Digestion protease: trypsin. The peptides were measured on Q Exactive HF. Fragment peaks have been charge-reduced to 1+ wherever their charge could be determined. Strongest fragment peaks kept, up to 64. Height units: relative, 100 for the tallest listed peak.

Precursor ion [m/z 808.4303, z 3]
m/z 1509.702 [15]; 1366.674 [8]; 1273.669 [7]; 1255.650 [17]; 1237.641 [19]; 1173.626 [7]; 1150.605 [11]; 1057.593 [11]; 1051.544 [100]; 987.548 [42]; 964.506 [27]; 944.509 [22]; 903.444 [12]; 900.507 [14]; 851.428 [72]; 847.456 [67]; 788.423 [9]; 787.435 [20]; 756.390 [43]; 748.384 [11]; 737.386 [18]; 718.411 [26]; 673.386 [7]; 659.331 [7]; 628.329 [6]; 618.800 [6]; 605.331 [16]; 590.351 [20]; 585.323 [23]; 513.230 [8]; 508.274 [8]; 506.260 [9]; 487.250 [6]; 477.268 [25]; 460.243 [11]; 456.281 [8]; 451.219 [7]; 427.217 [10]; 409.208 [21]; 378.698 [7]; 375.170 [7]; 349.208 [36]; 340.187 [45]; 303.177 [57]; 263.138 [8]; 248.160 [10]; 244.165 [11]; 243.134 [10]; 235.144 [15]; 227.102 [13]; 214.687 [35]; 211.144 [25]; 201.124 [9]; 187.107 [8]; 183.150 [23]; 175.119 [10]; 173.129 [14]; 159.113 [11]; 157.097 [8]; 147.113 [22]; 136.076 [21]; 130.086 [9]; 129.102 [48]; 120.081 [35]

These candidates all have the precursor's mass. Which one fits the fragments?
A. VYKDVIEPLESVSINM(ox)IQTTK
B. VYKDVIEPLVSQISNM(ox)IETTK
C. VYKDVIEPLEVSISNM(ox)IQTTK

Answer A: VYKDVIEPLESVSINM(ox)IQTTK. Number of matched b and y ions: 20 for A, 11 for B and 17 for C.

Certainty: high, 99%
Explained peaks:
1051.544 → y9
851.428 → y7
847.456 → b7
129.102 → y1-H2O
340.187 → int IEP
987.548 → y9-CH4SO
349.208 → y3
964.506 → y8
718.411 → b6
211.144 → int PL
477.268 → y4
183.150 → int PL-CO
147.113 → y1
944.509 → b8
136.076 → imm Y
787.435 → y7-CH4SO
590.351 → y5
1237.641 → y11
737.386 → y6
1255.650 → b11-H2O
605.331 → b5
235.144 → a2
173.129 → int SI-CO
227.102 → int EP
1057.593 → b9
1150.605 → y10
460.243 → y4-NH3
159.113 → int SV-CO
427.217 → int PLES
248.160 → y2
243.134 → int IE
130.086 → y1-NH3
201.124 → int SI
506.260 → b4
187.107 → int SV
1366.674 → y12
456.281 → int KDVI
263.138 → b2
673.386 → y6-CH4SO
1273.669 → b11
375.170 → int INM(ox)
628.329 → b11-H2O++